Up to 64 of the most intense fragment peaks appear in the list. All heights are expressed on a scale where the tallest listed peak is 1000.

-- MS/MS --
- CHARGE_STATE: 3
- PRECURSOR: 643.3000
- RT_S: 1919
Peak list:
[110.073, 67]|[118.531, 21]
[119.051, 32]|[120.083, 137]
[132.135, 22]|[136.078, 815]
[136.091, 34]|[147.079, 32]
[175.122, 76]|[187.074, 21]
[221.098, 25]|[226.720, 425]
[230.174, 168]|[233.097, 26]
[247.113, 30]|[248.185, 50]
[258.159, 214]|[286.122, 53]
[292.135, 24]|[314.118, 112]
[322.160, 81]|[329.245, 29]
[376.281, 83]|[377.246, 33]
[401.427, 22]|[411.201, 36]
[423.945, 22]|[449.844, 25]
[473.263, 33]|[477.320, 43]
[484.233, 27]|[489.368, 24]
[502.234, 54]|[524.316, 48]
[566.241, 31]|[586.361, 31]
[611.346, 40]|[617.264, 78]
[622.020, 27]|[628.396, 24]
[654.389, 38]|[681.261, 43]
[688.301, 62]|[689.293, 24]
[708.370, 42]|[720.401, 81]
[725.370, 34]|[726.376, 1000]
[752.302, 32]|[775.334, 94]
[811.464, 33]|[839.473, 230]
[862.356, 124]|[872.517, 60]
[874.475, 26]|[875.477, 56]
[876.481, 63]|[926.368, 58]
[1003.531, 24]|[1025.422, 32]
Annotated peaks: 175.12: y1, 322.16: y2, 566.24: y4, 681.26: y5, 752.30: y6, 926.37: y8, 377.25: b1, 524.32: b2, 611.35: b3, 726.38: b4, 839.47: b5, 258.16: y2-CH4SO, 502.23: y4-CH4SO, 617.26: y5-CH4SO, 688.30: y6-CH4SO, 775.33: y7-CH4SO, 1025.42: y9-CH4SO, 708.37: b4-H2O, 811.46: a5, 187.07: internal-AD, 120.08: imm. F, 136.08: imm. Y, 230.17: cleaved tag, 689.29: y6-CH4SO iso1
Possible sequences:
1) [TMT6plex]-FFSDIYSSADEDM[Oxidation]R (prob. 99%)
Mass error: +14.2 ppm
Explained intensity: 65%
Cleavages seen: 11 of 13
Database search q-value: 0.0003
From protein: Protein SGT1 homolog B (SGT1B, Q9SUT5)
Location: 303-316
Neutral mass: 1926.878 Da
Order not shown by the fragments: E11-D12

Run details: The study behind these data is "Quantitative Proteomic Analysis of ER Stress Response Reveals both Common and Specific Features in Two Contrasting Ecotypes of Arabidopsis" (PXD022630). Sample origin: Arabidopsis thaliana. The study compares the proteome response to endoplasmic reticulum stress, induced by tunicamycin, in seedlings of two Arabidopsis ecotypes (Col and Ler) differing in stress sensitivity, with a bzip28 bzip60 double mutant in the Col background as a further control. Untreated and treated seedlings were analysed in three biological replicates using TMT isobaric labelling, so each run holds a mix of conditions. Sample conditions: material: whole seedlings. Protein digestion was performed with trypsin. Peptides were fragmented with HCD and the spectra were recorded on Q Exactive.